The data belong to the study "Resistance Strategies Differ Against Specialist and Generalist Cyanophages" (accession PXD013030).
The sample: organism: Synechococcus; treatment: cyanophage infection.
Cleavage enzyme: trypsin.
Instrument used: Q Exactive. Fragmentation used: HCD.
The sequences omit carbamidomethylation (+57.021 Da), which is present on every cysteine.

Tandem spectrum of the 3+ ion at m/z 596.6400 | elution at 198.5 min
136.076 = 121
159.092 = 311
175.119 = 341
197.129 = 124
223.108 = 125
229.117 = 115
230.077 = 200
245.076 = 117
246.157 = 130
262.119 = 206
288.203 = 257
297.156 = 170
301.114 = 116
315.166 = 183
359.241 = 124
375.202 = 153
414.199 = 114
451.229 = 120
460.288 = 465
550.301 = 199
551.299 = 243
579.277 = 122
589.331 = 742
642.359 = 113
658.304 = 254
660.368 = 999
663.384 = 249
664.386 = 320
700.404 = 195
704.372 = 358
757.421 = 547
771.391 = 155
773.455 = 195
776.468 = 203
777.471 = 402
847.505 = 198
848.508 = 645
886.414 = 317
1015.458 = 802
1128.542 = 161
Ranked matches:
  KGDELDLDELAETLAR	0.99
Calculated monoisotopic mass: 1786.8949 Da
Precursor mass error: +1.8 ppm
Backbone bonds with an ion: 10 of 15
Neutral mass: 1786.898 Da
Order not shown by the fragments: K1-D6
Peak identities: 660.368 y6, 1015.458 b9, 589.331 y5, 460.288 y4, 175.119 y1, 886.414 b8, 658.304 b6, 773.455 y7, 1128.542 b10, 771.391 b7, 246.157 y2, 359.241 y3, 245.076 DE internal, 229.117 LD internal, 642.359 y6-18